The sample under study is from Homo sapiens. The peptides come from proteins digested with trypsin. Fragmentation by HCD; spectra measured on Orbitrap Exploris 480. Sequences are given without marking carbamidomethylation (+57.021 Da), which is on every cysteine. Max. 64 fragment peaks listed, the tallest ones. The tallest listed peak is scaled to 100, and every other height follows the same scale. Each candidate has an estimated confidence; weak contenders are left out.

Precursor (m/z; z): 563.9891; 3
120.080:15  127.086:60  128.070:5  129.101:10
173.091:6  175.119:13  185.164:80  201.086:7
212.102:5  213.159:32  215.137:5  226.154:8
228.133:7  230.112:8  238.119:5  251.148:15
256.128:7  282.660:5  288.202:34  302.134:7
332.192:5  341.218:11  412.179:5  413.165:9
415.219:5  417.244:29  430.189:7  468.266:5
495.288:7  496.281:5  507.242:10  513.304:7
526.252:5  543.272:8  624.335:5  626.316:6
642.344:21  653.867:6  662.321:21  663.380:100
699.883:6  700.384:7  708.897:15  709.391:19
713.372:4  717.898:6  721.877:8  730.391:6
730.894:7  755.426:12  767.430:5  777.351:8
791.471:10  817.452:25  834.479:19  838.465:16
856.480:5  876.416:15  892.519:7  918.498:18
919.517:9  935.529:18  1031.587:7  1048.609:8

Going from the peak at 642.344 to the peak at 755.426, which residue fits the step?
The gap is 113.082, which matches leucine or isoleucine (L/I), residue mass 113.084.

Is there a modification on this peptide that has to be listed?
Yes, the following: carbamylation on K9.

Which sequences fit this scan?
LVQTAELTK(+43.01)VFEIR
How sure: probable, 90%

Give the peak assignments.
y1 at 175.119, y2 at 288.202, y3 at 417.244, y4++ at 282.660, y5 at 663.380, y5++ at 332.192, y6 at 834.479, y7 at 935.529, y7++ at 468.266, y8 at 1048.609, b2 at 213.159, b3 at 341.218, b5 at 513.304, b6 at 642.344, b7 at 755.426, b8 at 856.480, y6-NH3 at 817.452, y7-NH3 at 918.498, y8-NH3 at 1031.587, y12-H2O++ at 730.391, y12-NH3++ at 730.894, b5-H2O at 495.288, b6-H2O at 624.335, b8-H2O at 838.465, a2 at 185.164, int. TA at 173.091, int. AE at 201.086, int. QT-H2O at 212.102, int. LT at 215.137, int. VQ at 228.133, int. QT at 230.112, int. TAE at 302.134, int. TAEL at 415.219, int. QTAE at 430.189, immonium F at 120.080

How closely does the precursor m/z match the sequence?
Calc. m/z 563.9893, error -0.4 ppm.

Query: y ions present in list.
y1, y2, y3, y4, y5, y6, y7 and y8.

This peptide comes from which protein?
Glia maturation factor beta (GMFB, P60983), residues 111 to 124; it is shared, with other genes numbering 1.

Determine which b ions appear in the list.
b2, b3, b5, b6, b7 and b8.